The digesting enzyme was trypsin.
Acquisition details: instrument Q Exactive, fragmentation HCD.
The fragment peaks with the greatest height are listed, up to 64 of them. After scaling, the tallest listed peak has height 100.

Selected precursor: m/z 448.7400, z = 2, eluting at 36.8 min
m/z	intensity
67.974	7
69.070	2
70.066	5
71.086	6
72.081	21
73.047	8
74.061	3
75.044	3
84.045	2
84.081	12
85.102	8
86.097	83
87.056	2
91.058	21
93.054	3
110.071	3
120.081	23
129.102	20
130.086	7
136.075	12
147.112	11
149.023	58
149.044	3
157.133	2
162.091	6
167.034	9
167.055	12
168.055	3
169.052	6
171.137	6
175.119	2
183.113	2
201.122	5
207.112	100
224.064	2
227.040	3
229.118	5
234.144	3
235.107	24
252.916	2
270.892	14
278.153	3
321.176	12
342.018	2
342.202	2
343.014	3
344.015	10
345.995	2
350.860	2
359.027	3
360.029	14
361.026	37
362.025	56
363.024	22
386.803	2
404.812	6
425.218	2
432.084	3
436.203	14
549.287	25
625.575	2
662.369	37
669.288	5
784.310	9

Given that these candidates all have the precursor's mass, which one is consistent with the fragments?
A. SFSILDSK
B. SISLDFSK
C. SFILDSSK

C, sequence SFILDSSK.

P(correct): 99%
Fragment matches:
147.11	y1
234.14	y2
321.18	y3
436.20	y4
549.29	y5
662.37	y6
235.11	b2
129.10	y1-H2O
130.09	y1-NH3
207.11	a2
201.12	int. LD-CO
229.12	int. LD
342.20	int. ILD
84.08	immonium K-NH3
86.10	immonium L/I
120.08	immonium F